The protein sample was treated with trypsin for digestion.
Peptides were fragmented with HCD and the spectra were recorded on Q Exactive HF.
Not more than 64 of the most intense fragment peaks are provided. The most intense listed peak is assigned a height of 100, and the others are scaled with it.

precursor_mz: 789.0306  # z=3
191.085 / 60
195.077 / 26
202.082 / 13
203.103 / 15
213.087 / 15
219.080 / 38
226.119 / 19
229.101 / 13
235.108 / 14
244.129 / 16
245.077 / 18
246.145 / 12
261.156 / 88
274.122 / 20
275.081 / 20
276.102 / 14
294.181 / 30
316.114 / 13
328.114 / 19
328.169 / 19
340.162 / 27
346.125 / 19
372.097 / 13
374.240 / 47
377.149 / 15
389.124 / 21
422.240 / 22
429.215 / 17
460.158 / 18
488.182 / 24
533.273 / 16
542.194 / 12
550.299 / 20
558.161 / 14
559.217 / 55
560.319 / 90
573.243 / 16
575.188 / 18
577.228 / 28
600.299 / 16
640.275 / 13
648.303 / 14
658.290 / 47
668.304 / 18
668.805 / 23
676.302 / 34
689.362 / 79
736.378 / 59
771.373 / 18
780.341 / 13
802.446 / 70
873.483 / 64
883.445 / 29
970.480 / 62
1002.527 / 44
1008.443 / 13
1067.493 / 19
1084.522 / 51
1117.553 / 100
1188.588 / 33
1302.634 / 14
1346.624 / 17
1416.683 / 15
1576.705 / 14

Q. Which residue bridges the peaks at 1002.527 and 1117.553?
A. The gap equals 115.026 and corresponds to aspartate (D), which has a residue mass of 115.027.

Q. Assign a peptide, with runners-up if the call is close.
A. {"SMGTEAVIC[+57.0215]NNADEALEWLNK": "99%"}

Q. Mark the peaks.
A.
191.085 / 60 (a2)
195.077 / 26 (unknown)
202.082 / 13 (unknown)
203.103 / 15 (unknown)
213.087 / 15 (unknown)
219.080 / 38 (b2)
226.119 / 19 (unknown)
229.101 / 13 (unknown)
235.108 / 14 (unknown)
244.129 / 16 (y2-NH3)
245.077 / 18 (internal DE)
246.145 / 12 (unknown)
261.156 / 88 (y2)
274.122 / 20 (internal IC[+57.0215])
275.081 / 20 (internal C[+57.0215]N)
276.102 / 14 (b3)
294.181 / 30 (unknown)
316.114 / 13 (internal ADE)
328.114 / 19 (unknown)
328.169 / 19 (unknown)
340.162 / 27 (unknown)
346.125 / 19 (unknown)
372.097 / 13 (unknown)
374.240 / 47 (y3)
377.149 / 15 (b4)
389.124 / 21 (internal C[+57.0215]NN)
422.240 / 22 (unknown)
429.215 / 17 (internal LEW)
460.158 / 18 (internal C[+57.0215]NNA)
488.182 / 24 (b5-H2O)
533.273 / 16 (unknown)
542.194 / 12 (unknown)
550.299 / 20 (unknown)
558.161 / 14 (unknown)
559.217 / 55 (b6-H2O)
560.319 / 90 (y4)
573.243 / 16 (unknown)
575.188 / 18 (unknown)
577.228 / 28 (b6)
600.299 / 16 (unknown)
640.275 / 13 (unknown)
648.303 / 14 (a7)
658.290 / 47 (b7-H2O)
668.304 / 18 (unknown)
668.805 / 23 (unknown)
676.302 / 34 (b7)
689.362 / 79 (y5)
736.378 / 59 (unknown)
771.373 / 18 (b8-H2O)
780.341 / 13 (y13-NH3^2)
802.446 / 70 (y6)
873.483 / 64 (y7)
883.445 / 29 (unknown)
970.480 / 62 (unknown)
1002.527 / 44 (y8)
1008.443 / 13 (unknown)
1067.493 / 19 (unknown)
1084.522 / 51 (unknown)
1117.553 / 100 (y9)
1188.588 / 33 (y10)
1302.634 / 14 (y11)
1346.624 / 17 (unknown)
1416.683 / 15 (y12)
1576.705 / 14 (y13)

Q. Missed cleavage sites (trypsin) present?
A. It has none.

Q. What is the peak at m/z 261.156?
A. The identity of the m/z 261.156 peak is y2: the last 2 residues (NK), charge 1+.

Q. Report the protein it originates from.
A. CheY subfamily (sll1292, P73175), residues 23 to 43.

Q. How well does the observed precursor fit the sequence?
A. Since the calculated m/z is 789.0315, the error works out to -1.1 ppm.